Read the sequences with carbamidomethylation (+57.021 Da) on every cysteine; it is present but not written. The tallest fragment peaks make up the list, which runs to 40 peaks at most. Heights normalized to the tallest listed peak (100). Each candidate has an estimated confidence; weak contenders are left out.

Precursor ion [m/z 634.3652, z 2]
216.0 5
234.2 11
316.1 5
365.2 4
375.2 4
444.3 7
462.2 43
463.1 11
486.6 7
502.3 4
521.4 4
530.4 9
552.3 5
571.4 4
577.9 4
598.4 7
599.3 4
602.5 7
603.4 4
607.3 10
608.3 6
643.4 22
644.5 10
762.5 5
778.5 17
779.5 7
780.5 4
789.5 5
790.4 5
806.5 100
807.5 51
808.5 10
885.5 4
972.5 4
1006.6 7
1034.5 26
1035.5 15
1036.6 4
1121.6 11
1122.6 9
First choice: RLIFLYPMSK (0.99)
Formula: C61H98N14O13S; Monoisotopic mass: 1266.7159 Da; Explained intensity: 78%; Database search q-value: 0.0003; Precursor neutral mass: 1266.716 Da; Residues the ladder does not order: R1-F4, P7-M8
Marked peaks:
216.0 5 y2-H2O
234.2 11 y2
316.1 5 n/a
365.2 4 n/a
375.2 4 n/a
444.3 7 y4-H2O
462.2 43 y4
463.1 11 y4 13C
486.6 7 n/a
502.3 4 a4
521.4 4 n/a
530.4 9 b4
552.3 5 n/a
571.4 4 n/a
577.9 4 n/a
598.4 7 n/a
599.3 4 n/a
602.5 7 n/a
603.4 4 n/a
607.3 10 y5-H2O
608.3 6 n/a
643.4 22 b5
644.5 10 b5 13C
762.5 5 n/a
778.5 17 a6
779.5 7 n/a
780.5 4 n/a
789.5 5 b6-NH3
790.4 5 n/a
806.5 100 b6
807.5 51 b6 13C
808.5 10 n/a
885.5 4 n/a
972.5 4 n/a
1006.6 7 a8
1034.5 26 b8
1035.5 15 b8 13C
1036.6 4 n/a
1121.6 11 b9
1122.6 9 b9 13C

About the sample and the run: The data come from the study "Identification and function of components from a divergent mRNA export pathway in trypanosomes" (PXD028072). The biological source of the sample is Trypanosoma cruzi Dm28c. Conditions of this sample: strain: Dm28c; genotype: wild type. Proteins were subjected to digestion with trypsin. For these measurements the instrument was LTQ Orbitrap XL ETD. Fragments were measured at unit resolution, so match them within 0.5 m/z.